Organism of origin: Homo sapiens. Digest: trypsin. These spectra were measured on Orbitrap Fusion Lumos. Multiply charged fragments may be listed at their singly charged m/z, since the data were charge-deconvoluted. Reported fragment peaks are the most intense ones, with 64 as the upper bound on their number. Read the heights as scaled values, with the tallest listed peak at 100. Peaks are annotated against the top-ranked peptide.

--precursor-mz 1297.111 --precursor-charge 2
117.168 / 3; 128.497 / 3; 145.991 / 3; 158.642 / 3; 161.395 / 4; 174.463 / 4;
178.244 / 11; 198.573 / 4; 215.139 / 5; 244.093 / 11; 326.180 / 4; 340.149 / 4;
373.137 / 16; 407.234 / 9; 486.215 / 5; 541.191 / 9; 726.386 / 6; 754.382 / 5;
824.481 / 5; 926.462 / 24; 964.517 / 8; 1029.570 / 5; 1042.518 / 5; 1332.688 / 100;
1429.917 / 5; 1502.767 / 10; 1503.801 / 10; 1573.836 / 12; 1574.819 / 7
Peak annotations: y3 +PYK at 407.234; y6 +FAE at 754.382; y8 +PL at 964.517; y12 at 1332.688; y17^2+ at 926.462; b2 +NQ(+0.98) at 244.093; b3 +E at 373.137; b4 +I at 486.215
First choice: NQ(+0.98)EIQQGEDAFPPSSPLFAEPYK
Chance of being right: 45%
Alternative assignments: N(+0.98)QEIQQGEDAFPPSSPLFAEPYK (45%)
Source protein: AF4/FMR2 family member 4 (AFF4, Q9UHB7)
Position in protein: 18-40
Observed mass: 2592.207 Da